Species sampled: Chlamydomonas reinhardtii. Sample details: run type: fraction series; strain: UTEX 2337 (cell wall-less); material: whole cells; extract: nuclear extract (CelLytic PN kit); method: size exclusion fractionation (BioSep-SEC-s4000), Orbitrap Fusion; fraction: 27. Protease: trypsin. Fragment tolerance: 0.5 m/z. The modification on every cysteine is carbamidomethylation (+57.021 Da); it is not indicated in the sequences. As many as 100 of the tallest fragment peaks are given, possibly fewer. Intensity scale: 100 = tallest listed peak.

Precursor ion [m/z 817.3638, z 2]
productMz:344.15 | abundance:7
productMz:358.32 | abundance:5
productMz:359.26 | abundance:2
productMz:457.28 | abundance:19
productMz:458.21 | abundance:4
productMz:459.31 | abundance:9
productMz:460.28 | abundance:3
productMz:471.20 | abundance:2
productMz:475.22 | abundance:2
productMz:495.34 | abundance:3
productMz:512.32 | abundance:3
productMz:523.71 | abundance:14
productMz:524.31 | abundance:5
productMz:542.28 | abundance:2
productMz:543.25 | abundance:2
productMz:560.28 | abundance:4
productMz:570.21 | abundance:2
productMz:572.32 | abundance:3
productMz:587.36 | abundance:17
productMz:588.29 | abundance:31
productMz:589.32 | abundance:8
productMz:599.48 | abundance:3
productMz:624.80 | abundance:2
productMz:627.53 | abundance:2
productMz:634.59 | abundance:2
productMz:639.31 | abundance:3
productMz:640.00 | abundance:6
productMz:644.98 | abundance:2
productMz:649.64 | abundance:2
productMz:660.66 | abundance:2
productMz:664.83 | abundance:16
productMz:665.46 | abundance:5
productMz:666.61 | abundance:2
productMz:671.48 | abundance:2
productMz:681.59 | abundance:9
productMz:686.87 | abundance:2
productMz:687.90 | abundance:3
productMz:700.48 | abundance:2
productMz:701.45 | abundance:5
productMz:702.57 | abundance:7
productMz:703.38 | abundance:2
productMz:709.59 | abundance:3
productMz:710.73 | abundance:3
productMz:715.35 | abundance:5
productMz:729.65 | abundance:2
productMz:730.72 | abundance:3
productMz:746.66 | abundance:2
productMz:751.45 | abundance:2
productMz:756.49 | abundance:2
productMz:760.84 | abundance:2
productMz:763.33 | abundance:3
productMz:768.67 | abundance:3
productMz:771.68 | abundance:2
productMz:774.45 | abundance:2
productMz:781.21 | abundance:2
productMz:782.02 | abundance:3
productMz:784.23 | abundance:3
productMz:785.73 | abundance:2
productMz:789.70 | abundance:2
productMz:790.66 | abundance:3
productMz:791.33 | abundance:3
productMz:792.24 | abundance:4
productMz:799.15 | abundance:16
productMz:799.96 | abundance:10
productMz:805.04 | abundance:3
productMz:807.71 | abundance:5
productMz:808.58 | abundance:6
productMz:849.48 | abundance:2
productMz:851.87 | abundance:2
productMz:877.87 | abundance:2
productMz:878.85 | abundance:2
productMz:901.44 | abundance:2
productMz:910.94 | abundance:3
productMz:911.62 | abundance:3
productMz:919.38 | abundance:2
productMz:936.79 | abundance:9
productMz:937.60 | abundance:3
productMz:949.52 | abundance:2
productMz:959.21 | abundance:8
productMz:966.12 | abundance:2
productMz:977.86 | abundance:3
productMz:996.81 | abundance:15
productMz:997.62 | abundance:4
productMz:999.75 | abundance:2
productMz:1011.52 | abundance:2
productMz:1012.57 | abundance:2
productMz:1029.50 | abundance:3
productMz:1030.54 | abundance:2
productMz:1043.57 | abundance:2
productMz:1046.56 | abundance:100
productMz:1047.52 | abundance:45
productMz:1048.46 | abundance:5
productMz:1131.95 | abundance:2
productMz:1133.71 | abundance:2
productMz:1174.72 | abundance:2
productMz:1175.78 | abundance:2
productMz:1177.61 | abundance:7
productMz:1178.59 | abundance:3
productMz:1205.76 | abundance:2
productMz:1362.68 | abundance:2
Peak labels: 949.52 is y8 | 1046.56 is y9 | 523.71 is y9(2+) | 1177.61 is y10 | 344.15 is b3 | 457.28 is b4 | 588.29 is b5 | 1029.50 is y9-NH3 | 570.21 is b5-H2O | 560.28 is a5 | 458.21 is b4 iso1 | 1047.52 is y9 iso1 | 1178.59 is y10 iso1
Interpretation: DVELMPPTCADTER
Probability correct: 99%
Modified residues: only the fixed ones
Formula: C66H108N18O26S2
Theoretical neutral mass: 1632.7124 Da
Error: +0.4 ppm
Share of listed intensity explained: 43%
Backbone bonds with an ion: 4 of 13
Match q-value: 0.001
Source protein: 6-phosphofructo-2-kinase domain-containing protein (CHLRE_16g691888v5, A0A2K3CWA5)
Position in protein: 99-112
Protein's organism: Chlamydomonas reinhardtii
Neutral mass: 1632.713 Da
Residues the ladder does not order: D1-E3, P7-R14